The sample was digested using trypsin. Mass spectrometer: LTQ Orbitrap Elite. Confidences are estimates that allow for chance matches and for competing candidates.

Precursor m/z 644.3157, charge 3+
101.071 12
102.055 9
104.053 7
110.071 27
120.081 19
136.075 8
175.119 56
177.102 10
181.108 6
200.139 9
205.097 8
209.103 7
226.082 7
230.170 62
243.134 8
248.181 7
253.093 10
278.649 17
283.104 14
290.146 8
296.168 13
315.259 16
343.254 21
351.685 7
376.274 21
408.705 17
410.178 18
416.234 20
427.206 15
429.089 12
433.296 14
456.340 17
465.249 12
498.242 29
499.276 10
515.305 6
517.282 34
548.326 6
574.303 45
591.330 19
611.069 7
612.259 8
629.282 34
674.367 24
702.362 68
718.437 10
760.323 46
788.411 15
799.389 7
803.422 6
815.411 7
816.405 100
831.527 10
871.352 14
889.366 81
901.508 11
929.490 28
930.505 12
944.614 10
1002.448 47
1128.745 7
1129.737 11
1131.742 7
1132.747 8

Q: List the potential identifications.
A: [+229.1629]-GETGQNLLEMMAHDR (confident, 99%)

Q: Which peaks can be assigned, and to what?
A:
101.07 → imm(Q)
102.06 → imm(E)
104.05 → imm(M)
110.07 → imm(H)
175.12 → y1
181.11 → int(AH-CO)
209.10 → int(AH)
230.17 → tag ion
243.13 → int(LE)
253.09 → int(HD)
290.15 → y2
410.18 → y3-NH3
416.23 → b2
427.21 → y3
498.24 → y4
499.28 → b3-H2O
517.28 → b3
574.30 → b4
612.26 → y5-NH3
629.28 → y5
674.37 → a5
702.36 → b5
760.32 → y6
788.41 → a6
816.41 → b6
871.35 → y7-H2O
889.37 → y7
929.49 → b7
1002.45 → y8

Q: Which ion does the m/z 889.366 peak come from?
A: The m/z 889.366 peak is y7, meaning the last 7 residues (EMMAHDR), charge 1+.